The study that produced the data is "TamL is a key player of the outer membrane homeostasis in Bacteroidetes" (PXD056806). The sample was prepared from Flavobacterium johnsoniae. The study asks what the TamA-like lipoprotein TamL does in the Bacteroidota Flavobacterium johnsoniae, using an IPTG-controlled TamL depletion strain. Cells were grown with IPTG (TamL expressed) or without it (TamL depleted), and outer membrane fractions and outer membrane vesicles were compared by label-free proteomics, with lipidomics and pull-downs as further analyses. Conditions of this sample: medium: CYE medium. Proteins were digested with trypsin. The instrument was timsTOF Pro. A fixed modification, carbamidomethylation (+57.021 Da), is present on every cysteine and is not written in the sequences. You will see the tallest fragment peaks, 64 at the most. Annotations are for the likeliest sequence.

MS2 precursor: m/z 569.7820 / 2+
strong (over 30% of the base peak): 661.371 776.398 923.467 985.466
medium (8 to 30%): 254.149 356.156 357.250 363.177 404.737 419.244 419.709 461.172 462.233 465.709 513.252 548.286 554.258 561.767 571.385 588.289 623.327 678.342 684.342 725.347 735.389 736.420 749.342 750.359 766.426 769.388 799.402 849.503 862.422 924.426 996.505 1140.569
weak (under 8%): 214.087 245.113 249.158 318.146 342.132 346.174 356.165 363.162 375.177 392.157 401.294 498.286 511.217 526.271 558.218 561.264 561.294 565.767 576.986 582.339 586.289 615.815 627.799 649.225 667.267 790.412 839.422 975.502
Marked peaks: 419.244 -> y3 +MIR; 548.286 -> y4 +E; 661.371 -> y5 +L; 776.398 -> y6 +D; 923.467 -> y7 +F; 462.233 -> y7^2; 461.172 -> b4-NH3; 561.264 -> p-NH3^2
Rank 1: TNFDLEMIR (prob. 0.99)
Mods: none; Calculated monoisotopic mass: 1137.5488 Da; Explained intensity: 28%; Backbone bonds with an ion: 5 of 8; Protein match: UvrABC system protein B (uvrB, A0A1J7BRE5); Location: 288-296; Taxon: Flavobacterium johnsoniae; Measured neutral mass: 1137.549 Da; Residues whose order the peaks leave open: T1-N2, M7-R9